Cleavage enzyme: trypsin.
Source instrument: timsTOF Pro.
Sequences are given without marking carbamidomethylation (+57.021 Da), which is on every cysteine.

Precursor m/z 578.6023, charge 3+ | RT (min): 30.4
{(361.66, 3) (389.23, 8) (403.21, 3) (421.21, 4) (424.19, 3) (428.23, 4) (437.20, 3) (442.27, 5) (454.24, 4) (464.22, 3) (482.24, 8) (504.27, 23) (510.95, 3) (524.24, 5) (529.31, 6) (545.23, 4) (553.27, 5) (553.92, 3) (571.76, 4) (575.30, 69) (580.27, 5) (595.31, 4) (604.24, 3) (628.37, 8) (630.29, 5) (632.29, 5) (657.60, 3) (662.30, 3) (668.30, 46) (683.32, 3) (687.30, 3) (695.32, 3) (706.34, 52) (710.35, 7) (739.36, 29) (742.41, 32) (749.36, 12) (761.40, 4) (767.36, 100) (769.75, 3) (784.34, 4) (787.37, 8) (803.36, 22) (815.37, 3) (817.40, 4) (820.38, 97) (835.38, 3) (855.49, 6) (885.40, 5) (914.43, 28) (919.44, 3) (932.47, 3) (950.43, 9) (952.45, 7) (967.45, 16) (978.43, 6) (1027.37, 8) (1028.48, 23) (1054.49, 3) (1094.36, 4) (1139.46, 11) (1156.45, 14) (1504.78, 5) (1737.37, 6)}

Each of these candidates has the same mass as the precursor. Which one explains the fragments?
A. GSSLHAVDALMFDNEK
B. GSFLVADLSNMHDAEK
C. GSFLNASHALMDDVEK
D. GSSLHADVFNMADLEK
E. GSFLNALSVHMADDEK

D, namely GSSLHADVFNMADLEK. Ion types: b and y; matched: 5 for A, 1 for B, 0 for C, 13 for D and 0 for E.

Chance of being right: 99%
Marked peaks: 504.27 y4+, 575.30 y5+, 706.34 y6+, 820.38 y7+, 967.45 y8+, 695.32 y12++, 482.24 b5+, 553.27 b6+, 668.30 b7+, 767.36 b8+, 914.43 b9+, 1028.48 b10+, 580.27 b11++, 803.36 y7-NH3+, 950.43 y8-NH3+, 464.22 b5-H2O+, 749.36 b8-H2O+, 571.76 b11-NH3++, 454.24 a5+